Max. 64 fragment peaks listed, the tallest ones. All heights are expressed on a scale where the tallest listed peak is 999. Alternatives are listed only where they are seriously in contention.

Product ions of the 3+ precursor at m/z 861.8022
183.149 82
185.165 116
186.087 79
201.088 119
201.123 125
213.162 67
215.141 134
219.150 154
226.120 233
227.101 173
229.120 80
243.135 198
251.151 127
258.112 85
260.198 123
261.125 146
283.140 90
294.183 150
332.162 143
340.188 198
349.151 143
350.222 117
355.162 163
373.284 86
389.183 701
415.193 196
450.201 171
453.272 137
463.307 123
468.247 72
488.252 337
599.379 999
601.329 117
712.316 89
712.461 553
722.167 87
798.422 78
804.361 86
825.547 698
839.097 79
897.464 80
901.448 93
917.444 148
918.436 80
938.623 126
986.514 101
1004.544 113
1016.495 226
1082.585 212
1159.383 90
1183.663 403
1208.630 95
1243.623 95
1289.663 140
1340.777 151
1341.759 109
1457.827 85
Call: NAYTPQEIVGGISADEILLPELLK (confidence 0.99)
Elemental formula: C117H191N27O38; Calculated monoisotopic mass: 2582.3843 Da; Explained intensity: 43%; Cleavages seen: 13 of 23; Protein match: N-acetylgalactosamine-6-sulfatase (galns, F8W261); Residues: 97-120; Taxon: Danio rerio; Neutral mass: 2582.385 Da
Ion assignments: y5 = 599.379; y7 = 825.547; y6 = 712.461; b9 = 1016.495; LPE internal = 340.188; b4 = 450.201; PQE internal = 355.162; y12 = 1340.777; b8 = 917.444; b3 = 349.151; LLPE internal = 453.272; y8 = 938.623; y2 = 260.198; b12 = 1243.623; y3 = 373.284; b7 = 804.361; b2 = 186.087; PQEI internal = 468.247

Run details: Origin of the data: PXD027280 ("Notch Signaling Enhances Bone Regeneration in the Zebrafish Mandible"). The sample was obtained from Danio rerio. The sample: material: regenerating mandible tissue. Protease used: trypsin. For these measurements the instrument was Q Exactive HF. Multiply charged fragments may be listed at their singly charged m/z, since the data were charge-deconvoluted.